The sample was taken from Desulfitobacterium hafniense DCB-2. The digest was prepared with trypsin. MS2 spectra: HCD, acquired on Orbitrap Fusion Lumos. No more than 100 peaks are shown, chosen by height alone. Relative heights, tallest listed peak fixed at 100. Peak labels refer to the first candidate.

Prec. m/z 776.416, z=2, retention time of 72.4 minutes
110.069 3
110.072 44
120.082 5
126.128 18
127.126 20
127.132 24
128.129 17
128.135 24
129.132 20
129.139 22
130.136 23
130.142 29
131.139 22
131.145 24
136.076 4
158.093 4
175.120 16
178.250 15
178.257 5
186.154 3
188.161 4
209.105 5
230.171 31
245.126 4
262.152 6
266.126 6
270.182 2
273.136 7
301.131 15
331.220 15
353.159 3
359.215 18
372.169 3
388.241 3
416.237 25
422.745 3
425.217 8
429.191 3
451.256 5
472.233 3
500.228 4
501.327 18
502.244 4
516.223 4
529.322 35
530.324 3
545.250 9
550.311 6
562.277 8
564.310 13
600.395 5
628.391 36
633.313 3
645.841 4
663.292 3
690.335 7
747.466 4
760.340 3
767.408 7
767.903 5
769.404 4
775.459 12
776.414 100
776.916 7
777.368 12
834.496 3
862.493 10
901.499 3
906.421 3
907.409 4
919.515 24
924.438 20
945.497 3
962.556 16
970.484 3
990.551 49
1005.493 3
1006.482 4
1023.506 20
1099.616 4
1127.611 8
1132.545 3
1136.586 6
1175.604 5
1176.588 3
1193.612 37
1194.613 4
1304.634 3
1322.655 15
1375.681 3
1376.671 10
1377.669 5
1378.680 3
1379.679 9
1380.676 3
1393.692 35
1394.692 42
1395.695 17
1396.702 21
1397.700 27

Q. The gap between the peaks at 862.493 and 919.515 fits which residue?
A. The spacing comes out at 57.022. That corresponds to glycine (G), residue mass 57.021.

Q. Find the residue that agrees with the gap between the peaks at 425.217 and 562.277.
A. Taking the difference yields 137.060, in agreement with histidine (H), residue mass 137.059.

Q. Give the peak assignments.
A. 776.41 precursor^2 | 990.55 b8 | 110.07 imm. H | 1193.61 y11 | 628.39 b4 | 529.32 b3 | 230.17 cleaved tag | 130.14 reporter ion | 416.24 b2 | 128.14 reporter ion | 919.52 b7 | 131.15 reporter ion | 127.13 reporter ion | 130.14 reporter ion | 129.14 reporter ion | 131.14 reporter ion | 924.44 y8 | 129.13 reporter ion | 1023.51 y9 | 127.13 reporter ion | 501.33 a3 | 126.13 reporter ion | 359.22 b1 | 128.13 reporter ion | 962.56 a8 | 175.12 y1 | 331.22 a1 | 301.13 internal-HY | 564.31 b9^2 | 862.49 b6 | 545.25 y4-NH3 | 562.28 y4 | 1127.61 b9 | 425.22 y3 | 273.14 internal-HY-CO | 690.34 y6 | 776.92 precursor^2 13C | 767.41 precursor-H2O^2 | 1136.59 y10 | 266.13 internal-GAH | 262.15 y2 | 767.90 precursor-H2O^2 13C | 600.40 a4 | 209.11 internal-AH | 120.08 imm. F | 1175.60 y11-H2O | 245.13 y2-NH3 | 158.09 y1-NH3 | 136.08 imm. Y | 1194.61 y11 13C | 907.41 y8-NH3 | 1006.48 y9-NH3 | 1099.62 a9 | 645.84 b10^2 | 633.31 y5 | 353.16 internal-SGAH | 1176.59 y11-NH3 | 760.34 y7-NH3 | 901.50 b7-H2O | 372.17 internal-AHY | 906.42 y8-H2O | 834.50 a6 | 429.19 internal-GAHY | 1005.49 y9-H2O | 388.24 a2 | 530.32 b3 13C | 270.18 internal-GLV

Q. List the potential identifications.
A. (+229.16)-EGLVFSGAHYSR
Conf.: confident